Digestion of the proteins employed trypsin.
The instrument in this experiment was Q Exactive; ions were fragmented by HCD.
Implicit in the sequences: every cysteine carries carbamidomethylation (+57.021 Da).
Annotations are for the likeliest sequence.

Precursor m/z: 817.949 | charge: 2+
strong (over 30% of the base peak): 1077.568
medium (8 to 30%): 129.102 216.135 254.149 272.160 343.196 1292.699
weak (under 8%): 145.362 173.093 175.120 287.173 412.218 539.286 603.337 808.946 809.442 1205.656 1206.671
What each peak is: 173.093 b2, 175.120 y1, 216.135 internal SK, 254.149 b3-H2O, 272.160 b3, 287.173 internal ASK, 343.196 b4, 412.218 b5-H2O, 539.286 y10++, 603.337 y11++, 808.946 p-H2O++, 809.442 p-NH3++, 1077.568 y10, 1205.656 y11, 1292.699 y12
Possible sequences:
1. ATVASKPANTTTAVFR (confidence 0.90)
Mods: none; Formula: C71H119N21O23; Explained intensity: 91%; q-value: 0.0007; Observed mass: 1633.883 Da; Residues the ladder does not order: A1-T2, P7-F15